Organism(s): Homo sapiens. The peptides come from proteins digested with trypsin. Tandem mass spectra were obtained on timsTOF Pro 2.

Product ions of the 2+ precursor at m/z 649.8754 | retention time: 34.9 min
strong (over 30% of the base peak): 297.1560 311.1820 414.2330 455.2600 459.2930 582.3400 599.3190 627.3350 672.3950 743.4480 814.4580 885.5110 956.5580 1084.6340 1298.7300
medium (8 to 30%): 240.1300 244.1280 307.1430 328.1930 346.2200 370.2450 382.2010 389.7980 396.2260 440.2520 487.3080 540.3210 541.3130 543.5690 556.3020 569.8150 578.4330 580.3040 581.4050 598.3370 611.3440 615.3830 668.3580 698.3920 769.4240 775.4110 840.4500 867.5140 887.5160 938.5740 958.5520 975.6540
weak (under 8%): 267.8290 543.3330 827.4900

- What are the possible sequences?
  VDKAAAAAAALQAK (99%)

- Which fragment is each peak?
  DK internal (244.1280); y7-NH3^2 (328.1930); b4-H2O (396.2260); b4 (414.2330); y4 (459.2930); b12^2 (541.3130); b6 (556.3020); b7 (627.3350); y7 (672.3950); b8 (698.3920); y8 (743.4480); b9 (769.4240); b10 (840.4500); y10 (885.5110); y11 (956.5580); y12 (1084.6340); p (1298.7300)

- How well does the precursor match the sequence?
  The theoretical value, m/z 649.8750, yields a relative error of +0.7 ppm.

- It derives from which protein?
  Large ribosomal subunit protein uL4 (RPL4, P36578), residues 351 to 364.

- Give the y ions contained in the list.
  y4, y7, y8, y10, y11 and y12.

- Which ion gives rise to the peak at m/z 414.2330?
  Assignment for m/z 414.2330: b4, i.e. the first 4 residues (VDKA), charge 1+.